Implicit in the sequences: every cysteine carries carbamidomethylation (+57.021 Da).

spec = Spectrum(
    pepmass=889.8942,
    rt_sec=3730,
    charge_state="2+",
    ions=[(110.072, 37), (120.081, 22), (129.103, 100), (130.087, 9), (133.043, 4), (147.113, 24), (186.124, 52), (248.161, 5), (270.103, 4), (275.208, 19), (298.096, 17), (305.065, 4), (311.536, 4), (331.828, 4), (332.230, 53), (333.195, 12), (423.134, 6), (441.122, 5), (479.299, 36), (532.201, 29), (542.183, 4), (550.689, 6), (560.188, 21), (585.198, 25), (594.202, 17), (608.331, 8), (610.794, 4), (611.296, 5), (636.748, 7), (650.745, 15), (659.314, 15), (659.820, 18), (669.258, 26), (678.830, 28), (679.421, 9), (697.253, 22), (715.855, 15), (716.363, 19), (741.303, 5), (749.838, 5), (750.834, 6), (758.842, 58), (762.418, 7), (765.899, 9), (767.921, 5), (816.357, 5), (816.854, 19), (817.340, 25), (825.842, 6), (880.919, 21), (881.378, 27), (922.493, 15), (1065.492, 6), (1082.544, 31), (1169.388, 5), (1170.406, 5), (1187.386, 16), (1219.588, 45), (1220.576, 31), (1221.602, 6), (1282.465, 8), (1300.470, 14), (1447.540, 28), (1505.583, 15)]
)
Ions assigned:
147.11  y1 +K
275.21  y2 +K
332.23  y3 +G
479.30  y4 +F
679.42  y6 +SL
922.49  y8 +NE
1082.54  y9 +C
1219.59  y10 +H
678.83  y11++ +H
758.84  y12++ +C
816.36  y13++ +D
423.13  b3 +FDC
560.19  b4 +H
697.25  b5 +H
550.69  b8++ +CNE
1187.39  b9 +S
594.20  b9++
1300.47  b10 +L
650.75  b10++
1447.54  b11 +F
129.10  y1-H2O
130.09  y1-NH3
1065.49  y9-NH3
749.84  y12-H2O++
542.18  b4-H2O
1169.39  b9-H2O
585.20  b9-H2O++
1282.47  b10-H2O
532.20  a4
669.26  a5
881.38  prec-NH3++
186.12  int. GK
270.10  int. CH-CO
298.10  int. CH
333.20  int. FGK
110.07  immonium H
120.08  immonium F
133.04  immonium C(cam)
ID: FDCHHCNESLFGKK (firm, 99%)
Elemental formula: C76H111N23O23S2
Monoisotopic mass: 1777.7665 Da
Mass error: +4.2 ppm
Protein's organism: Homo sapiens
Observed mass: 1777.774 Da
Order not fixed by the main ion series: N7-E8

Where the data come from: The sample was prepared from Homo sapiens. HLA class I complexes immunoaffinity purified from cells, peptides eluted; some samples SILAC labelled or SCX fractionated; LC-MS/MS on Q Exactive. Fragmentation was carried out by HCD.